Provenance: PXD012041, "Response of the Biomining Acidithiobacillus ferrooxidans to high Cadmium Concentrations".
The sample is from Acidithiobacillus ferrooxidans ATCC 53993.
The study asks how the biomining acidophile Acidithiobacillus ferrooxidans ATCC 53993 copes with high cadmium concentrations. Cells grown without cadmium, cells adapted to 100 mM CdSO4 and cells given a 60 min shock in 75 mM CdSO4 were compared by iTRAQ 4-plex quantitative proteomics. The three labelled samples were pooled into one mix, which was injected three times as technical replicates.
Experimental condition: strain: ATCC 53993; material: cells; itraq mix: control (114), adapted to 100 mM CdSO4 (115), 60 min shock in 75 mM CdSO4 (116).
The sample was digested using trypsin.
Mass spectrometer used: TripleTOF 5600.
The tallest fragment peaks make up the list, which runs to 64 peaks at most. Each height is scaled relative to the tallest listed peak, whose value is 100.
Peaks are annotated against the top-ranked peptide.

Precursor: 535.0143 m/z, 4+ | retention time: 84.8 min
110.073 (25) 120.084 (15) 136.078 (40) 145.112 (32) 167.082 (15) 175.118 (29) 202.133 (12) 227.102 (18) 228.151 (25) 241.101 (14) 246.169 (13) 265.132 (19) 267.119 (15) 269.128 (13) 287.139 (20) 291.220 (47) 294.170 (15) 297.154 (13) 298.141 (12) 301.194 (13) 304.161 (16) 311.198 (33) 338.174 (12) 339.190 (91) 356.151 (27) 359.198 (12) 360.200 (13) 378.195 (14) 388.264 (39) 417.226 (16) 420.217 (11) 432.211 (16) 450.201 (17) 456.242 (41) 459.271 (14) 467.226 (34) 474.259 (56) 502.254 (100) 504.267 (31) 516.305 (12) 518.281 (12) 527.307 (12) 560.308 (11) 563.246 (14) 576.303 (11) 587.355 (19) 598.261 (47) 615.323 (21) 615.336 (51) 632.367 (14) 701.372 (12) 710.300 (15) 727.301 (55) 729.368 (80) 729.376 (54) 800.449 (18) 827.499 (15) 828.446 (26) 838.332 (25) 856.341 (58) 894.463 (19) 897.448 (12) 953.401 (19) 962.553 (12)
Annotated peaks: y1 +R 175.12 | y2 +E 304.16 | y3 +Y 467.23 | y4 +M 598.26 | y5 +E 727.30 | y6 +E 856.34 | y7 +P 953.40 | b1 +[+144.1021]-G 202.13 | b2 +H 339.19 | b3 +Y 502.25 | b4 +L 615.34 | b5 +N 729.38 | b6 +V 828.45 | y2-NH3 287.14 | y3-NH3 450.20 | y6-H2O 838.33 | b7-H2O++ 456.24 | a2 311.20 | a3 474.26 | a6 800.45 | int. PE 227.10 | Imm-H 110.07 | Imm-Y 136.08
Proposed sequence: [+144.1021]-GHYLNVTAPSPEEMYER (prob. 0.90)
PTMs: an iTRAQ 4-plex tag on the N-terminus; Chemical formula: C91[13C]3H141N24[15N]O30S; Precursor mass error: +10.0 ppm; Explained intensity: 54%; Neutral mass: 2136.028 Da